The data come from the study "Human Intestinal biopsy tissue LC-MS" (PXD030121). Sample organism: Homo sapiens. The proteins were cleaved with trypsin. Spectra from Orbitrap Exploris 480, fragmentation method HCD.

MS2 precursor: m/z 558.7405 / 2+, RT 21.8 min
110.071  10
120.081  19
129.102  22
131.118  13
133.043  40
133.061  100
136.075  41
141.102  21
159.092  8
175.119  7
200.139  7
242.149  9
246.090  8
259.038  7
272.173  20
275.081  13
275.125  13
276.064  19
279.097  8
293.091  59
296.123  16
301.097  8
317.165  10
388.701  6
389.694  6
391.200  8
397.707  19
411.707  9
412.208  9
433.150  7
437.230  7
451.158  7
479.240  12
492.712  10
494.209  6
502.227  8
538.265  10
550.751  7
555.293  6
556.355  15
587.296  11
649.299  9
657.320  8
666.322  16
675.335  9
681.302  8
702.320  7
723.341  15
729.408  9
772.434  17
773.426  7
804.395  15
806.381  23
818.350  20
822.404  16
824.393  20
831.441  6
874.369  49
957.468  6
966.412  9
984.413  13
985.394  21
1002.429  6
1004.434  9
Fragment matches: {"y1 +N": 133.061, "y2 +C[Carbamidomethyl]": 293.091, "y4 +GT": 451.158, "b3 +KFD": 391.200, "b4 +F": 538.265, "b5 +Q": 666.322, "b6 +G": 723.341, "b7 +T": 824.393, "b8 +C[Carbamidomethyl]": 984.413, "b8(2+)": 492.712, "y2-18": 275.081, "y2-17": 276.064, "y4-18": 433.150, "b5-17": 649.299, "b7-18": 806.381, "b8-18": 966.412, "imm(F)": 120.081, "imm(C(cam))": 133.043}
Peptide: KFDFQGTC[Carbamidomethyl]N
Reliability: confident
PTMs: carbamidomethylation on C8
Elemental formula: C48H69N13O16S
Theoretical neutral mass: 1115.4706 Da
Share of listed intensity explained: 41%
Bond coverage: 6 of 8
Source protein: IgGFc-binding protein (FCGBP, Q9Y6R7)
Termini: one end was not made by the enzyme
Residues the ladder does not order: K1-D3